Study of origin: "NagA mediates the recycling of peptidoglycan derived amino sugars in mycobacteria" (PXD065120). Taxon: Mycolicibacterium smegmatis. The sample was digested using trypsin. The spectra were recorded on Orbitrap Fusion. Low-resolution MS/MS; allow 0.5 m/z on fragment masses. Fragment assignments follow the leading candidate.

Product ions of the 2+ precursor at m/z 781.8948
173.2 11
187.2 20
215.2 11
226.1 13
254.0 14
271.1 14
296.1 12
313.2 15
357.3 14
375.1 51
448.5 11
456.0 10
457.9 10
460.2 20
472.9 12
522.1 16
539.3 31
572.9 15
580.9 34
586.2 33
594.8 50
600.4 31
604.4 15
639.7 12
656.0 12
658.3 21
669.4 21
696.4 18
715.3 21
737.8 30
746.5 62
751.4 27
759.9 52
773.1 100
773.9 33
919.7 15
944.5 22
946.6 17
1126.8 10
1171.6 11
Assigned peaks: 375.1 (y4), 600.4 (y6), 313.2 (b2), 539.3 (b4), 594.8 (b9++), 737.8 (b12++), 173.2 (y2-H2O), 357.3 (y4-H2O), 296.1 (b2-NH3), 522.1 (b4-NH3), 946.6 (b7-NH3), 1171.6 (b9-NH3), 773.1 (parent-H2O++)
Peptide: RRPEWHTPQPSTA, 0.90
Mods: none | Formula: C68H103N23O20 | Cleavages seen: 5 of 12 | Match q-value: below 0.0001 | From protein: Enoyl-CoA hydratase domain-containing protein 3, mitochondrial (MSMEI_1554, I7FYG3)